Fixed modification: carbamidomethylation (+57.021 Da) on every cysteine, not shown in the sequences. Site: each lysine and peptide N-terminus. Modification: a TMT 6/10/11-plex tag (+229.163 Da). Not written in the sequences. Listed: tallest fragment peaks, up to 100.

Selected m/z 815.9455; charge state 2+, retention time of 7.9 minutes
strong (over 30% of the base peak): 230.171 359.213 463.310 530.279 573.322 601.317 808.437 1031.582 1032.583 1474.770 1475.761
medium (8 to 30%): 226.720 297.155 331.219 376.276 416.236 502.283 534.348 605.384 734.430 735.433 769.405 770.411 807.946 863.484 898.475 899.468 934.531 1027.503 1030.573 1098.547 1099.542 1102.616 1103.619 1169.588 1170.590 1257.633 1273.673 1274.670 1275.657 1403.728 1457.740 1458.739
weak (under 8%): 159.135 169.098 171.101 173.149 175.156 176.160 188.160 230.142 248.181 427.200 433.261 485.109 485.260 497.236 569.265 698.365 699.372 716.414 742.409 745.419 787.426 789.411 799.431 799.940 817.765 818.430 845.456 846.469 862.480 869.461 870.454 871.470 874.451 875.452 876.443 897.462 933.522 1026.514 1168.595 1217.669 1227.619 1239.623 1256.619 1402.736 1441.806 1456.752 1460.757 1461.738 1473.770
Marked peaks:
376.276 → y1 +K
463.310 → y2 +S
534.348 → y3 +A
605.384 → y4 +A
734.430 → y5 +E
862.480 → y6 +Q
933.522 → y7 +A
1030.573 → y8 +P
359.213 → b1 +E
416.236 → b2 +G
530.279 → b3 +N
601.317 → b4 +A
698.365 → b5 +P
769.405 → b6 +A
897.462 → b7 +Q
1026.514 → b8 +E
1168.595 → b10 +AA
716.414 → y5-18
845.456 → y6-17
331.219 → a1
502.283 → a3
573.322 → a4
869.461 → a7
297.155 → PAQ internal
497.236 → PAQEA internal
230.171 → whole tag
Peptide call: EGNAPAQEAASK
Certainty: good, 90%
Mods: only the fixed ones
Chemical formula: C63[13C]8H117N17[15N]2O24
Precursor mass error: +2.2 ppm
Explained intensity: 39%
Residues the ladder does not order: none

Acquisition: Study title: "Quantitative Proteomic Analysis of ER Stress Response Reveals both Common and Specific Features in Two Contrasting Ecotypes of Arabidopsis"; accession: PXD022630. Origin (species): Arabidopsis thaliana. The protein sample was treated with trypsin for digestion. Instrument: Q Exactive, HCD.